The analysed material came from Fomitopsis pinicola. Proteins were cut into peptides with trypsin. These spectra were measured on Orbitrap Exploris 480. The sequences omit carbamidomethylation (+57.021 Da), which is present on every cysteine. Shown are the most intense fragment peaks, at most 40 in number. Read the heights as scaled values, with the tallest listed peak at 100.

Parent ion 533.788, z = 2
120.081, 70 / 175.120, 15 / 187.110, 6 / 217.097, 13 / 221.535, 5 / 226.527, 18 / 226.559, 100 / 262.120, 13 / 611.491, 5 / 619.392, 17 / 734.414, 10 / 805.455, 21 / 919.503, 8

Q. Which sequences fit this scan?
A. FNADFLALR (prob. 99%)

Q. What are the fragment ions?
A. 120.081 is immonium F | 175.120 is y_1 | 262.120 is b_2 | 619.392 is y_5 | 734.414 is y_6 | 805.455 is y_7 | 919.503 is y_8